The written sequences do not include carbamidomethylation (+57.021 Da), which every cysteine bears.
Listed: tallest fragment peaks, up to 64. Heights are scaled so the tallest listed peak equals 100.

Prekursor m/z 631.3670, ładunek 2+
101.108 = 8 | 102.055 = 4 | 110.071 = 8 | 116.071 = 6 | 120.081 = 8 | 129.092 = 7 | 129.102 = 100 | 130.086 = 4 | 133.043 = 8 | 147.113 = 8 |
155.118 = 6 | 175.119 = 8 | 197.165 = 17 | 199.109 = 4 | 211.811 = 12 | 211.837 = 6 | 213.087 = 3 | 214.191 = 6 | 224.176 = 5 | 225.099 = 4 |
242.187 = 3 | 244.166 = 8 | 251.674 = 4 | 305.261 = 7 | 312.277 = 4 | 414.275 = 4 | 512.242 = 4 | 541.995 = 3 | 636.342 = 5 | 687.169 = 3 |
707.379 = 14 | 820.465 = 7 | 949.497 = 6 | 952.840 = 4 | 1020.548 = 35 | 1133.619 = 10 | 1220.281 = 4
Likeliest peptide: KIAEIAGQYLR
Probability correct: 0.75
Alternatives: KLAEIAGQYLR - 0.20
Precursor neutral mass: 1260.719 Da
Annotated peaks (best match): y1 175.119; y5 636.342; y6 707.379; y7 820.465; y8 949.497; y9 1020.548; y10 1133.619; b2 242.187; b2-H2O 224.176; a1 101.108; a2 214.191; immonium E 102.055

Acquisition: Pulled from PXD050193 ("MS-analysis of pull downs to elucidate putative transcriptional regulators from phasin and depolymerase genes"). In terms of species, the sample is from Cupriavidus necator H16. Sample conditions: strain: Re2058/pCB113 (derived from H16); material: promoter pull-down eluate from crude protein extract; medium: mineral salts medium with canola oil and urea; treatment: promoter DNA pull-down. The peptides result from digestion with trypsin. Acquisition instrument: Q Exactive HF. Note that fragments of known charge are reported as if singly charged.